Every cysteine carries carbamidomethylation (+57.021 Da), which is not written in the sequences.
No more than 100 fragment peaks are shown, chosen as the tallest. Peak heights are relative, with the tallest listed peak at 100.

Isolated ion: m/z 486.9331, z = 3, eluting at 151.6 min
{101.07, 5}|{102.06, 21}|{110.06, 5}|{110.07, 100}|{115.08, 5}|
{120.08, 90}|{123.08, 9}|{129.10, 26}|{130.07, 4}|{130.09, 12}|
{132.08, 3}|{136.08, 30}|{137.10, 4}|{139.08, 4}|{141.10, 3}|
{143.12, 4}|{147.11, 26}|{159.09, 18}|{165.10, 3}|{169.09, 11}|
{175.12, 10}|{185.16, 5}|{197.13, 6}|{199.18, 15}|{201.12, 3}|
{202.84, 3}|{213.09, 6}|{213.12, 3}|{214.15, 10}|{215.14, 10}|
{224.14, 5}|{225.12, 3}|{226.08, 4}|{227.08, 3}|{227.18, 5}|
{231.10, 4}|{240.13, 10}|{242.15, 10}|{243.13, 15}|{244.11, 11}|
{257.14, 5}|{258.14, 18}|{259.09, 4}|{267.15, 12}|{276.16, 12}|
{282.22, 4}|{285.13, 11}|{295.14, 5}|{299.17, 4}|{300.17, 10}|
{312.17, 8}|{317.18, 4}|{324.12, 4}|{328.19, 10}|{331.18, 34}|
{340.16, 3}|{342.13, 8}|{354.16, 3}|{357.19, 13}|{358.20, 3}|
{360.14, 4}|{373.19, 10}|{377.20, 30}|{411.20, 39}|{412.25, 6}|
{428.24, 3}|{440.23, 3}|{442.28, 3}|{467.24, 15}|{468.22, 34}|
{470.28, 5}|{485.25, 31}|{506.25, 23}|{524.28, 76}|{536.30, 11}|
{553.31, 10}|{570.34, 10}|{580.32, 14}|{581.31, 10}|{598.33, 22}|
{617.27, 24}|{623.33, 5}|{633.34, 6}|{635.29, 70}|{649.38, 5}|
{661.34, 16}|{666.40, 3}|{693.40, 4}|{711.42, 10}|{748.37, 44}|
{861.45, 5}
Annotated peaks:
147.11 y(1)
276.16 y(2)
377.20 y(3)
506.25 y(4)
635.29 y(5)
748.37 y(6)
861.45 y(7)
242.15 b(2)
485.25 b(4)
598.33 b(5)
711.42 b(6)
129.10 y(1)-H2O
130.09 y(1)-NH3
258.14 y(2)-H2O
617.27 y(5)-H2O
224.14 b(2)-H2O
225.12 b(2)-NH3
411.20 b(3)-NH3
467.24 b(4)-H2O
468.22 b(4)-NH3
580.32 b(5)-H2O
581.31 b(5)-NH3
693.40 b(6)-H2O
101.07 a(1)
214.15 a(2)
570.34 a(5)
342.13 int. EET-H2O
357.19 int. LWG
360.14 int. EET
470.28 int. LWGL
102.06 immonium E
159.09 immonium W
Rank 1: QLWGLLIEETEK (high, 99%)
PTMs: none; Molecular formula: C67H107N15O21; Error: +0.6 ppm; Share of listed intensity explained: 47%; Bond coverage: 9 of 11; Source protein: Spectrin beta chain, non-erythrocytic 1 (Sptbn1, Q62261); Species: Mus musculus

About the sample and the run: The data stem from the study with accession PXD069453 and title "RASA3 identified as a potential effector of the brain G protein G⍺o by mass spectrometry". Biological source: Mus musculus. Conditions of this sample: material: whole brain lysate immunoprecipitate; treatment: control IgG IP; extract: gel plug in-gel tryptic digest. The proteins underwent trypsin digestion. Instrument = Q Exactive Plus.